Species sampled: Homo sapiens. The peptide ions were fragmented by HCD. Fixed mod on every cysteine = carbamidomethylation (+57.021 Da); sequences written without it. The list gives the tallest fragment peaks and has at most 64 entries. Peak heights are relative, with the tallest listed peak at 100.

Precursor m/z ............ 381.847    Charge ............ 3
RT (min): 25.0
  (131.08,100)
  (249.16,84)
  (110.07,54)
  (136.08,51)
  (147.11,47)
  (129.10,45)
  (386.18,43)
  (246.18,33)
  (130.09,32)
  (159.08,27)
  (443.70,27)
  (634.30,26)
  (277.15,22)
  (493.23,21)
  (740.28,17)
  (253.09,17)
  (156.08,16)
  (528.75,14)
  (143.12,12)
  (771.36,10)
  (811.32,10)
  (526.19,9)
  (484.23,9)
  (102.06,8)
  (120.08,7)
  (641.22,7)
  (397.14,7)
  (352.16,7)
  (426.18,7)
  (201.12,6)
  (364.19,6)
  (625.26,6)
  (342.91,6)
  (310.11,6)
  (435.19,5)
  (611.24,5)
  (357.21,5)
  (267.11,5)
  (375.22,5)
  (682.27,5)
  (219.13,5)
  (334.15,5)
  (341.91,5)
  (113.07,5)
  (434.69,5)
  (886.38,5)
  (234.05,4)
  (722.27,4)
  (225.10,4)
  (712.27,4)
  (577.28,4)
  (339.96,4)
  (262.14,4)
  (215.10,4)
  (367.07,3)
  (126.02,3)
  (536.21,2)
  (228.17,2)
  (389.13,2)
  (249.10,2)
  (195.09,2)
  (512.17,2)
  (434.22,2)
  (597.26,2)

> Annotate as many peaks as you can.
{"147.11": "y1", "246.18": "y2", "375.22": "y3", "577.28": "y5", "634.30": "y6", "771.36": "y7", "386.18": "y7++", "886.38": "y8", "443.70": "y8++", "493.23": "y9++", "528.75": "y10++", "159.08": "b2", "129.10": "y1-H2O", "130.09": "y1-NH3", "228.17": "y2-H2O", "357.21": "y3-H2O", "434.69": "y8-H2O++", "435.19": "y8-NH3++", "484.23": "y9-H2O++", "131.08": "a2", "195.09": "int HG", "215.10": "int VD", "225.10": "int DH-CO", "253.09": "int DH", "310.11": "int DHG", "352.16": "int VDH", "389.13": "int GSDE", "102.06": "imm(E)", "110.07": "imm(H)"}

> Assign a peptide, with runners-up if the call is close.
1. SAVDHGSDEVK | 0.99

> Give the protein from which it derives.
T-complex protein 1 subunit beta (CCT2, P78371), residues 144 to 154.